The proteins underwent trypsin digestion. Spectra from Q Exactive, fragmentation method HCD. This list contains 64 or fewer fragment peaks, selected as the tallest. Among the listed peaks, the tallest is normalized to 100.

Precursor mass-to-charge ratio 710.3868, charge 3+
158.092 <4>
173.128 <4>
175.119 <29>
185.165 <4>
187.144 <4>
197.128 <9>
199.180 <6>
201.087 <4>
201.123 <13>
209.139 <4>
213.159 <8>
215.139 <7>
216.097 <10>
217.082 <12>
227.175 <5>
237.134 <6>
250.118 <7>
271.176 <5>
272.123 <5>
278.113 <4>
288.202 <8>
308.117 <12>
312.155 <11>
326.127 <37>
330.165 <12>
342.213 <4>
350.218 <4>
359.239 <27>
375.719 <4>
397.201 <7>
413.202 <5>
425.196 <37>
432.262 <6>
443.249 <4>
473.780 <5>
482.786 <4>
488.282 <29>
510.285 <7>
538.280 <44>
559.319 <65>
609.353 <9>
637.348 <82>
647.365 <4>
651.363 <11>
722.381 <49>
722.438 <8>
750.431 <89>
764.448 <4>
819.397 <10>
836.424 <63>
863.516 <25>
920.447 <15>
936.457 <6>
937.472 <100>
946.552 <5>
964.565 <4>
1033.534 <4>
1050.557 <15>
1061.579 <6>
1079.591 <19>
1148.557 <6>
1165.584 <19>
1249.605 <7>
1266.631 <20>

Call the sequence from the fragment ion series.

The 3+ precursor ion, m/z 710.3868, has neutral mass 2128.139 Da.

y fragments, read from the C-terminus, starting with one water and one proton (19.018):
y1 175.119: +156.101 = R
y2 288.202: +113.083 = L/I
y3 359.239: +71.037 = A
y4 488.282: +129.043 = E
y5 559.319: +71.037 = A
y6 722.381: +163.062 = Y
y7 836.424: +114.043 = N
y8 937.472: +101.048 = T
y9 1050.557: +113.085 = L/I
y10 1165.584: +115.027 = D
y11 1266.631: +101.047 = T
From the final y ion to the whole peptide (MH+): 862.51 = a gap (residues unknown)

b fragments, read from the N-terminus, starting with one proton (1.007):
b(n) 326.127: +325.120 = a gap (residues unknown)
b(n) 425.196: +99.069 = V
b(n) 538.280: +113.084 = L/I
b(n) 637.348: +99.068 = V
b(n) 750.431: +113.083 = L/I
b(n) 863.516: +113.085 = L/I
b(n) 964.565: +101.049 = T
b(n) 1079.591: +115.026 = D

Result: <gap 325.120>VLVLLTDLTNYAEALR, incomplete where a mass is shown. Mass does not tell L from I, so L stands for either.

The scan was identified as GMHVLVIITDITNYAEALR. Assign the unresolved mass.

GMH accounts for the 325.120 gap (calc. 325.121).
Peptide mass: 2128.135 Da (calculated).

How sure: almost certain, 99%
Assignments:
158.092 → y1-NH3
175.119 → y1
185.165 → int VL-CO
187.144 → int IT-CO
197.128 → int IT-H2O
199.180 → int II-CO
201.087 → int AE
209.139 → int HV-CO
213.159 → int VL
215.139 → int IT
216.097 → int TN
217.082 → int TD
227.175 → int II
237.134 → int HV
250.118 → int NY-CO
271.176 → y2-NH3
272.123 → int AEA
278.113 → int NY
288.202 → y2
308.117 → b3-H2O
312.155 → int ITD-H2O
326.127 → b3
330.165 → int ITD
342.213 → y3-NH3
350.218 → int HVL
359.239 → y3
375.719 → b7²⁺
397.201 → a4
425.196 → b4
432.262 → b8²⁺
443.249 → int IITD
473.780 → b9-H2O²⁺
482.786 → b9²⁺
488.282 → y4
510.285 → a5
538.280 → b5
559.319 → y5
609.353 → a6
637.348 → b6
647.365 → b12²⁺
722.381 → y6
722.438 → a7
750.431 → b7
819.397 → y7-NH3
836.424 → y7
863.516 → b8
920.447 → y8-NH3
937.472 → y8
946.552 → b9-H2O
964.565 → b9
1033.534 → y9-NH3
1050.557 → y9
1061.579 → b10-H2O
1079.591 → b10
1148.557 → y10-NH3
1165.584 → y10
1249.605 → y11-NH3
1266.631 → y11